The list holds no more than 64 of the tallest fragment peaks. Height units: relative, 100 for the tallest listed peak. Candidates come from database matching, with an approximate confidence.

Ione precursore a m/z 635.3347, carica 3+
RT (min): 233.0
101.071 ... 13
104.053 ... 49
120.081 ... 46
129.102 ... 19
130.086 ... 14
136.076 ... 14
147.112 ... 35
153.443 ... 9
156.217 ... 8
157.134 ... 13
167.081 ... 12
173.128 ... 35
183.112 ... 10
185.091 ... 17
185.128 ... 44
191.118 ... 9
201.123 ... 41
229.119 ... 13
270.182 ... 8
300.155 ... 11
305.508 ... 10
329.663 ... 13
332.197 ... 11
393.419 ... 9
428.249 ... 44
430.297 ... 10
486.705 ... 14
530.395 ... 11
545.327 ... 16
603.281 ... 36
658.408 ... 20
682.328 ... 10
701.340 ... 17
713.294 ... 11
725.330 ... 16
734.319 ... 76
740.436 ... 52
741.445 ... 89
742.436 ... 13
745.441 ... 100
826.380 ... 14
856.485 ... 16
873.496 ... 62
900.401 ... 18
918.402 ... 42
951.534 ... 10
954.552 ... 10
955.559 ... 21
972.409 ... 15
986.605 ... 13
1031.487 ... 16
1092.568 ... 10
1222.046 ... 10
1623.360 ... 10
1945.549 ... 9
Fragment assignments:
147.112 → y(1) +K
430.297 → y(4) +ALV
545.327 → y(5) +D
658.408 → y(6) +L
745.441 → y(7) +S
873.496 → y(8) +Q
603.281 → b(5)
734.319 → b(6) +M
918.402 → b(8) +PS
1031.487 → b(9) +I
129.102 → y(1)-H2O
130.086 → y(1)-NH3
856.485 → y(8)-NH3
428.249 → y(8)-H2O^2
900.401 → b(8)-H2O
157.134 → int. AL-CO
167.081 → int. PS-H2O
173.128 → int. SI-CO
183.112 → int. SI-H2O
185.091 → int. PS
185.128 → int. AL
201.123 → int. SI
229.119 → int. EV
300.155 → int. LDA
101.071 → Imm-Q
104.053 → Imm-M
Sequence: MN[Deamidated]KEVMPSIQSLDALVK
Assignment confidence: high
Modified residues: deamidation on N2
Calculated mass: 1902.9795 Da
Explained intensity: 61%
Backbone bonds with an ion: 9 of 16
Protein: Gastrokine-1 (GKN1, Q9NS71)
Protein positions: 86-102
Measured neutral mass: 1902.982 Da
Order not fixed by the main ion series: M1-V5, P7-S8, A14-V16

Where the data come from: Taxonomy: Homo sapiens. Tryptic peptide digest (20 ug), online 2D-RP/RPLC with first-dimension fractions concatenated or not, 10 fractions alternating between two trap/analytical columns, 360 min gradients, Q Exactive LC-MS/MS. Recorded for this sample: fraction: 10. Proteins were digested with trypsin. Frag. method: HCD.